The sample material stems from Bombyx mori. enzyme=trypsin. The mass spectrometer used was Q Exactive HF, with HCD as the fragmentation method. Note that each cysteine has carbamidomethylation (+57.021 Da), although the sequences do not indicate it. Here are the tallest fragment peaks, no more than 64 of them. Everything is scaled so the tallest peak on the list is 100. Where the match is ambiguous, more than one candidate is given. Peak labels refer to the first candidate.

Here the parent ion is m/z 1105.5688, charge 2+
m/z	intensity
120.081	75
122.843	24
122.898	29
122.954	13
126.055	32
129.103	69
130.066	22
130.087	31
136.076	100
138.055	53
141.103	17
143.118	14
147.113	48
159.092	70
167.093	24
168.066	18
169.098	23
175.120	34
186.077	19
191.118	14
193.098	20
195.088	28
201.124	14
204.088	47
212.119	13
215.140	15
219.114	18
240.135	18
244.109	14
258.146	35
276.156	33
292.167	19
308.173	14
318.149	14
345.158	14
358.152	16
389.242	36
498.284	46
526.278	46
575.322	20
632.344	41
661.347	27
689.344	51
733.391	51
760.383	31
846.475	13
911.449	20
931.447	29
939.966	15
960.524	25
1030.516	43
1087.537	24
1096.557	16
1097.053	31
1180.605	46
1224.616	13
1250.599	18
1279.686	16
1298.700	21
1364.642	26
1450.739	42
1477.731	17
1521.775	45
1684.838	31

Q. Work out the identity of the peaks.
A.
136.076,imm(Y)
120.081,imm(F)
159.092,imm(W)
129.103,y1-H2O
689.344,b6
733.391,y6
147.113,y1
526.278,b5
498.284,a5
1180.605,y10
1521.775,y14
1030.516,b10
1450.739,y13
632.344,y5
389.242,y3
258.146,y2-H2O
276.156,y2
1684.838,y15
760.383,b7
130.087,y1-NH3
1097.053,p-NH3++
931.447,b9
195.088,internal-GH
661.347,a6
1364.642,b13
960.524,y8
1087.537,b11
167.093,internal-GH-CO
575.322,y4
911.449,b17++
219.114,b2
1250.599,b12
1477.731,b14
1096.557,p-H2O++
358.152,internal-GHY
215.140,internal-IT
939.966,y17++
308.173,internal-IGH
244.109,internal-GW
345.158,internal-TGW
191.118,a2
846.475,y7

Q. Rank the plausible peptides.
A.
- FAIGHYAGNVGYNITGWLEK	99%

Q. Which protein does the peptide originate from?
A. Myosin heavy chain, muscle (A0A8R2LWZ0), residues 578 to 597; number of other genes with the same peptide: 26.

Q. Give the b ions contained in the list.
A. b2, b5, b6, b7, b9, b10, b11, b12, b13, b14 and b17.

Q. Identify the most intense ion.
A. Assignment for m/z 136.076: imm(Y), i.e. the immonium ion of tyrosine.

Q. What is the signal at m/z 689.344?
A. The identity of the m/z 689.344 peak is b6: the first 6 residues (FAIGHY), charge 1+.